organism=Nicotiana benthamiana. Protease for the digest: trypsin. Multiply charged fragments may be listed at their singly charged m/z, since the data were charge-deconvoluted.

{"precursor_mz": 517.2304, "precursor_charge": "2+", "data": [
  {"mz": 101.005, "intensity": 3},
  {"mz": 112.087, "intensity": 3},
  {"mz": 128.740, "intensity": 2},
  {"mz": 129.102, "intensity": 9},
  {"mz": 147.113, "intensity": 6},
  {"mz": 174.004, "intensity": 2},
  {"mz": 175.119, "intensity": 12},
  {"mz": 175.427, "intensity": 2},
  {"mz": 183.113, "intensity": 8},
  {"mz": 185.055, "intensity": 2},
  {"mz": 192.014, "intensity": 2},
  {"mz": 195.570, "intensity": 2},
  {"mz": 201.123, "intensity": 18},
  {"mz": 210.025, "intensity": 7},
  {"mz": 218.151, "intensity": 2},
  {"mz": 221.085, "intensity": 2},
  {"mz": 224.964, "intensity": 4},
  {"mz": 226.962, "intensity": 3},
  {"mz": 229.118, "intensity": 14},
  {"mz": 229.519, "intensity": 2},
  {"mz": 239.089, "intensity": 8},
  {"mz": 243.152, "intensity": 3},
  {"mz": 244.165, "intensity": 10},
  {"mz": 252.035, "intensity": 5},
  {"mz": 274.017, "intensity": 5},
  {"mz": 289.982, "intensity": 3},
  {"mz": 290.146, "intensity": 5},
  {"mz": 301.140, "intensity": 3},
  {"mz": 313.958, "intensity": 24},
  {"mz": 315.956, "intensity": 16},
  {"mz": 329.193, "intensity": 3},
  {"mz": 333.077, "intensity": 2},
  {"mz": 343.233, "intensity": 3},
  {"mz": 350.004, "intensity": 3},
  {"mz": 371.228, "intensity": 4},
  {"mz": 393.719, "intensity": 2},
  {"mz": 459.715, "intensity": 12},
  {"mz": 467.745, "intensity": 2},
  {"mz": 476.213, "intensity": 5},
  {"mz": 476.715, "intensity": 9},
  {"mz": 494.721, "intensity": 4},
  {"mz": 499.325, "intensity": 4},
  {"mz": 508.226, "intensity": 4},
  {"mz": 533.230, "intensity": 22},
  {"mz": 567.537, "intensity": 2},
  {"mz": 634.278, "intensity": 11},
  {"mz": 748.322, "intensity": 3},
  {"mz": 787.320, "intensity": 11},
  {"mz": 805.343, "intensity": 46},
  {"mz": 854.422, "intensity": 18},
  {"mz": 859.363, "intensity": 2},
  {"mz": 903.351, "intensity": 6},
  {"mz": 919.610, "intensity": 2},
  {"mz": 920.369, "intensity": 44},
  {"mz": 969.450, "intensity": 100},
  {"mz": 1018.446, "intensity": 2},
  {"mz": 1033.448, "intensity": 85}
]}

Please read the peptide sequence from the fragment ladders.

Precursor m/z 517.2304 at 2+ works out to 1032.446 Da neutral mass.

y ladder, read from the C-terminal end, beginning with water plus a proton (19.018):
y1 175.119: +156.101 = R
y2 290.146: +115.027 = D
y? 476.213: +186.067 = possibly W, or A + D, or E + G (order not shown)
y? 533.230: +57.017 = G
y? 634.278: +101.048 = T
y? 748.322: +114.044 = N
y? 805.343: +57.021 = G
y? 920.369: +115.026 = D
Taking the last y ion from MH+ leaves 113.08 = L/I

Sequence with mass gaps: LDGNTG<186.067>DR. Read L as L or I.

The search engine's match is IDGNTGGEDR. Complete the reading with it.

GE weighs 186.064, for the gap of 186.067.
Total: 1032.447 Da calculated, 1032.446 Da from the precursor.

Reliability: 0.99
Peak assignments:
112.087  imm. R-NH3
175.119  y1
201.123  a2
229.118  b2
290.146  y2
476.213  y4
508.226  precursor-H2O(2+)
533.230  y5
634.278  y6
748.322  y7
805.343  y8
903.351  y9-NH3
920.369  y9
1033.448  precursor